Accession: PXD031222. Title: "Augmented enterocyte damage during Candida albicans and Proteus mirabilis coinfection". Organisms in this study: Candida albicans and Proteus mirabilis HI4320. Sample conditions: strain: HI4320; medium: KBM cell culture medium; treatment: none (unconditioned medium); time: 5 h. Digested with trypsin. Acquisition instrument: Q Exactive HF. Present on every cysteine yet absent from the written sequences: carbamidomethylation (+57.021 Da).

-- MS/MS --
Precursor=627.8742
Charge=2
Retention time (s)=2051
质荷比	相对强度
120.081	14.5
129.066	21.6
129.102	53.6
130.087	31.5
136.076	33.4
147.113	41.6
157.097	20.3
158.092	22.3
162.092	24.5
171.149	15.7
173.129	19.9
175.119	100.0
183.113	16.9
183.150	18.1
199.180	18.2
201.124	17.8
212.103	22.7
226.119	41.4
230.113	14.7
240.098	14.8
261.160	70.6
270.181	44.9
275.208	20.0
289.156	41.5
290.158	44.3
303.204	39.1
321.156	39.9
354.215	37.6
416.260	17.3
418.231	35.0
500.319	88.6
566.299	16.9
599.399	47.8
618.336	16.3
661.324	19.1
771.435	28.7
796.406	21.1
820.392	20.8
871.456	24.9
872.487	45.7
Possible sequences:
  VGLLTGDVPQKK [0.99]
Modified residues: none
Calculated mass: 1253.7343 Da
Precursor mass error: -0.4 ppm
Intensity explained: 32%
Identified fragments:
129.102,a2
130.087,y1-NH3
147.113,y1
157.097,b2
270.181,b3
275.208,y2
354.215,int(PQK)
500.319,y4
771.435,y7
872.487,y8